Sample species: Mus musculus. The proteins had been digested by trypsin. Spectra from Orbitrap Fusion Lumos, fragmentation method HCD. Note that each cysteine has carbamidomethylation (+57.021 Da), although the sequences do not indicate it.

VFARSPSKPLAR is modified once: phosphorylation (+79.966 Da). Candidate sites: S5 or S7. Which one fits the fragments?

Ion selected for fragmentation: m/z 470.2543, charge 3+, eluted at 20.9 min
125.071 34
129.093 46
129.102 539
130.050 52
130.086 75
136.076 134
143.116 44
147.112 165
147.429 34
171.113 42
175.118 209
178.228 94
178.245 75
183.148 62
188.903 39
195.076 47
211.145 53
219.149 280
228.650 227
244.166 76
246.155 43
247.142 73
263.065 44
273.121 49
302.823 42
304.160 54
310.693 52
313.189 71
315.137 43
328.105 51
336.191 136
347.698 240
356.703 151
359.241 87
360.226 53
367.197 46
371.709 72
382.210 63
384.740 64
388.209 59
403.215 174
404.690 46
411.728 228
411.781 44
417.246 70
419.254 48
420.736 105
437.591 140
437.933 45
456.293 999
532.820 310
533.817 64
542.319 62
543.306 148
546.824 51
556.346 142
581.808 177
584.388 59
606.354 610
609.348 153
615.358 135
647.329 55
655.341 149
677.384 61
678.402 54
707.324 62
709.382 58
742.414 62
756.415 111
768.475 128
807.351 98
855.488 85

ion(s): y(7)++ at 384.740 and y(7) at 768.475 | fits: S5 | does not fit: S7. VFARS[+79.9663]PSKPLAR, modified at S5.

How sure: confident
Fragment assignments: {"456.293": "y(4)", "606.354": "y(11)-H3PO4++", "532.820": "y(10)-H3PO4++", "219.149": "a(2)", "228.650": "y(4)++", "175.118": "y(1)", "581.808": "y(10)++", "655.341": "y(11)++", "543.306": "b(5)-H3PO4", "437.591": "parent-H3PO4+++", "768.475": "y(7)", "807.351": "b(7)-H2O", "359.241": "y(3)", "855.488": "b(8)-H3PO4", "247.142": "b(2)", "313.189": "internal-PSK", "384.740": "y(7)++", "183.148": "internal-PL-CO", "388.209": "y(10)+++", "584.388": "y(5)", "211.145": "internal-PL", "419.254": "y(8)-H3PO4++", "246.155": "y(2)"}